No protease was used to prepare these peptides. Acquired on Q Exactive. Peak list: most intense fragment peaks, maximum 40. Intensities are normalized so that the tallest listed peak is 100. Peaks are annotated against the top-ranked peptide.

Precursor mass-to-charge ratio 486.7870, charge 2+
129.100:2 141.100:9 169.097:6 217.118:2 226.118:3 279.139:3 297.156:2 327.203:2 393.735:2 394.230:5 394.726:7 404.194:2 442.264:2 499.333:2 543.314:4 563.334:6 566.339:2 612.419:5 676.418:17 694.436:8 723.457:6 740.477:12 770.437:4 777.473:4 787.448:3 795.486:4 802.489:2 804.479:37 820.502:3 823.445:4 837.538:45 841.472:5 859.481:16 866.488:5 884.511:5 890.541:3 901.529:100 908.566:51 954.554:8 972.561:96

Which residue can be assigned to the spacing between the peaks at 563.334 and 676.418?
The gap is 113.084, which matches leucine or isoleucine (L/I), residue mass 113.084.

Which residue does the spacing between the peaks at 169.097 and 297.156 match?
The step is 128.059; glutamine (Q) has residue mass 128.059 and matches it.

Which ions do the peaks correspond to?
279.139 -> y2 +M(ox)L | 563.334 -> y4 +RK | 676.418 -> y5 +I | 804.479 -> y6 +Q | 901.529 -> y7 +P | 169.097 -> b2 +AP | 297.156 -> b3 +Q | 566.339 -> b5 +IR | 694.436 -> b6 +K | 841.472 -> b7 +M(ox) | 499.333 -> y4-CH4SO | 612.419 -> y5-CH4SO | 740.477 -> y6-CH4SO | 787.448 -> y6-NH3 | 394.230 -> y6-NH3 2+ | 884.511 -> y7-NH3 | 777.473 -> b7-CH4SO | 972.561 -> prec | 226.118 -> int(PQ) | 770.437 -> int(PQIRKM(ox))

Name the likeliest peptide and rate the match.
APQIRKM(ox)L
Match probability: 0.99

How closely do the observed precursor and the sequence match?
m/z (calc) = 486.7866; error = +0.8 ppm.

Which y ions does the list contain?
y2, y4, y5, y6 and y7.

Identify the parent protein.
Retinol dehydrogenase 11 (RDH11, Q8TC12), residues 21 to 28.